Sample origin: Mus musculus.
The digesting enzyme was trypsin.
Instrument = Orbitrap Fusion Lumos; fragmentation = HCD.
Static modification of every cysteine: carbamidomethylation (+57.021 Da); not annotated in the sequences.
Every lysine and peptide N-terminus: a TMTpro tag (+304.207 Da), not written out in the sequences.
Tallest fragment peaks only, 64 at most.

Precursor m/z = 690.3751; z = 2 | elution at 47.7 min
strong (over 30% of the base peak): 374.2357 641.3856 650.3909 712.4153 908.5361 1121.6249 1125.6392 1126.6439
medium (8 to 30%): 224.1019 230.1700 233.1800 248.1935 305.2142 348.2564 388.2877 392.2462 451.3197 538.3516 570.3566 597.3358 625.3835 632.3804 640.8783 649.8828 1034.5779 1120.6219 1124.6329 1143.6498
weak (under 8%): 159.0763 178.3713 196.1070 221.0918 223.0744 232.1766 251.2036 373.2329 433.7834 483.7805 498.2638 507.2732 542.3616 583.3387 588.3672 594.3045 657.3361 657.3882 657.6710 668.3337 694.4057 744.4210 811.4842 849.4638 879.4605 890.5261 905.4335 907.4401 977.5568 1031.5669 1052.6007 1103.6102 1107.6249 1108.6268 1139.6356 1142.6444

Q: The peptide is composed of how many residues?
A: 7 residues in total.

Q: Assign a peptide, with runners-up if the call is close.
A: S[+79.9663]PVSSSK (near certain)

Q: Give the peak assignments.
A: {"305.21": "cleaved tag", "451.32": "y1", "538.35": "y2", "570.36": "b3-98", "625.38": "y3", "641.39": "p-98(2+)", "657.39": "b4-98", "668.33": "b3", "694.41": "y4-18", "712.42": "y4", "744.42": "b5-98", "811.48": "y5", "890.53": "y6-18", "908.54": "y6"}